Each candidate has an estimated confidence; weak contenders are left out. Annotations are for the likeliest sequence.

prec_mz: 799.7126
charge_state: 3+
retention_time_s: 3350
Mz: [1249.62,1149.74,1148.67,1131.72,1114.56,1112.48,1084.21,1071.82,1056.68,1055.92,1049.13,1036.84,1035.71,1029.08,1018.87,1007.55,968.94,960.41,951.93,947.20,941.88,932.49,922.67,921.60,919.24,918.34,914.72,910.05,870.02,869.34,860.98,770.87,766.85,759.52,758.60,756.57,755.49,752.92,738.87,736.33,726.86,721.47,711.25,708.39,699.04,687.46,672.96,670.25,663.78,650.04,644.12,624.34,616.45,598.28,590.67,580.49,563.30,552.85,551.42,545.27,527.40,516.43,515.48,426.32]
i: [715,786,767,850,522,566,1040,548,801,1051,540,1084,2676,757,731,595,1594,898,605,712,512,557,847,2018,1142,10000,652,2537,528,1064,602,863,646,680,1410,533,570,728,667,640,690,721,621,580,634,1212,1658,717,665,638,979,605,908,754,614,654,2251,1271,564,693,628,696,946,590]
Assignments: y_4 (515.48), y_6 (758.60), y_7 (921.60), y_8 (1035.71), y_9 (1148.67), y_15 2+ (918.34), y_16 2+ (968.94), b_5 (563.30), b_9 (1007.55), b_11 (1249.62), b_18 2+ (1055.92), y_9-NH3 (1131.72), b_11-H2O 2+ (616.45), b_12-H2O 2+ (672.96), y_6 M+1 (759.52), y_7 M+1 (922.67), y_8 M+1 (1036.84)
Likeliest peptide: SSTE[Carbamidomethyl]TPPSYNQLNYNENLLR - very low; or [Carbamidomethyl]-SSTETPPSYNQLNYNENLLR - very low
Neutral mass: 2396.116 Da

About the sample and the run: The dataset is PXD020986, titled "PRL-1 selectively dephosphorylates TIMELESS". Sample from Drosophila melanogaster. Sample details: strain: S2; material: cells, immunoprecipitated gel band. Proteolysis: trypsin. Measured on LTQ Orbitrap Elite (CID). Fragment masses are of low resolution, good to about 0.5 m/z.